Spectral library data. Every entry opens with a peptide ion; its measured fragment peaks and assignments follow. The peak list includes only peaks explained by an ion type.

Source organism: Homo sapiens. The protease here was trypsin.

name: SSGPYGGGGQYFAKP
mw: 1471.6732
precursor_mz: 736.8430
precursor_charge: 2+
mz_array: [116.071, 120.081, 136.076, 157.061, 214.082, 244.165, 311.137, 315.203, 318.145, 347.208, 375.168, 462.270, 464.212, 474.200, 492.212, 621.307, 720.306, 848.358, 867.429, 924.457, 981.477, 1011.417, 1144.541]
intensity_array: [60, 86, 100, 11, 20, 68, 12, 24, 26, 13, 17, 19, 19, 15, 13, 20, 12, 14, 16, 38, 99, 14, 33]
label: ["y1", "immonium F", "immonium Y", "b2-18", "b3-18", "y2", "b4-18", "y3", "GPY internal", "FAK internal", "GPYG internal", "y4", "a5", "b5-18", "b5", "y12^2", "b9", "b10", "y8", "y9", "y10", "b11", "y11"]
Probability: 99%

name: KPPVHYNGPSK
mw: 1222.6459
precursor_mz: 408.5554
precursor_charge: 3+
mz_array: [110.072, 129.102, 130.087, 136.076, 147.113, 226.156, 388.220, 491.248, 499.755, 502.263, 548.285, 665.325, 802.381]
intensity_array: [55, 69, 13, 100, 16, 4, 5, 4, 18, 6, 37, 7, 4]
label: ["immonium H", "y1-18", "y1-17", "immonium Y", "y1", "b2", "y4", "y9-17^2", "y9^2", "y5", "y10^2", "y6", "y7"]
Probability: 99%

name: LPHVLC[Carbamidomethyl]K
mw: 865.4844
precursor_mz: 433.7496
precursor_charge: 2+
mz_array: [70.066, 72.082, 84.081, 86.097, 110.072, 129.102, 130.086, 147.113, 183.149, 209.140, 211.143, 235.118, 237.135, 274.123, 307.144, 328.681, 348.202, 350.217, 377.208, 420.227, 424.743, 447.269, 519.296, 656.354, 753.400]
intensity_array: [45, 13, 25, 69, 32, 32, 8, 15, 14, 9, 8, 23, 13, 3, 16, 100, 4, 6, 92, 21, 5, 8, 26, 21, 6]
label: ["immonium P", "immonium V", "immonium K-17", "immonium L/I", "immonium H", "y1-18", "y1-17", "y1", "a2", "HV-28 internal", "b2", "PH internal", "HV internal", "LC[Carbamidomethyl] internal", "y2", "y5^2", "b3", "HVL internal", "y6^2", "y3", "prec-18^2", "b4", "y4", "y5", "y6"]
Probability: 99%

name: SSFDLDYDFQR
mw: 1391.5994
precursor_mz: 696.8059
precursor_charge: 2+
mz_array: [101.071, 120.081, 136.076, 147.076, 175.071, 175.119, 201.123, 207.113, 229.120, 235.108, 263.103, 286.154, 303.178, 304.129, 350.135, 419.157, 437.165, 450.245, 565.272, 728.336, 843.362, 956.448, 1071.473, 1218.547]
intensity_array: [10, 100, 16, 18, 23, 21, 9, 8, 5, 10, 19, 3, 4, 15, 8, 6, 16, 24, 15, 39, 55, 32, 36, 9]
label: ["immonium Q", "immonium F", "immonium Y", "a2", "b2", "y1", "DL-28 internal", "SF-28 internal", "DL internal", "SF internal", "FD internal", "y2-17", "y2", "b3-18", "SFD internal", "b4-18", "b4", "y3", "y4", "y5", "y6", "y7", "y8", "y9"]
Probability: 99%